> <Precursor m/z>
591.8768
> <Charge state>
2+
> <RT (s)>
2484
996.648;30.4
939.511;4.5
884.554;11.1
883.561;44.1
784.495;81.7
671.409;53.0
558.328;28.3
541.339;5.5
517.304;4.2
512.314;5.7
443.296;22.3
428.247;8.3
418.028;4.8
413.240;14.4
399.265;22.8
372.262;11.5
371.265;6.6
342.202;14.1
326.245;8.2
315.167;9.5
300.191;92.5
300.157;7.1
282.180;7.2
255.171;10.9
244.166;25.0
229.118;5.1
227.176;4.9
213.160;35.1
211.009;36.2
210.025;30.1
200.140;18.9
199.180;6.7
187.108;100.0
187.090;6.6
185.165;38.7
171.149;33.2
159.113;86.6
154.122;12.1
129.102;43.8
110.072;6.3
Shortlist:
- SVLVIIDAKPK - high, 99%
Chemical formula: C55H99N13O15
Precursor mass error: +0.6 ppm
Share of listed intensity explained: 83%
Backbone bonds with an ion: 8 of 10
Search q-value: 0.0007
Stretches of unproven order: S1-V2, P10-K11
Peak assignments:
m/z 129.102: y1-H2O
m/z 159.113: a2
m/z 185.165: VL-CO internal
m/z 187.108: b2
m/z 199.180: II-CO internal
m/z 200.140: AK internal
m/z 213.160: VL internal
m/z 227.176: II internal
m/z 229.118: ID internal
m/z 244.166: y2
m/z 282.180: b3-H2O
m/z 300.157: IDA internal
m/z 300.191: b3
m/z 315.167: DAK internal
m/z 326.245: LVI internal
m/z 342.202: IID internal
m/z 371.265: a4
m/z 372.262: y3
m/z 399.265: b4
m/z 413.240: IIDA internal
m/z 428.247: IDAK internal
m/z 443.296: y4
m/z 558.328: y5
m/z 671.409: y6
m/z 784.495: y7
m/z 883.561: y8
m/z 996.648: y9

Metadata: The protease used was trypsin. Instrument = Q Exactive; fragmentation = HCD.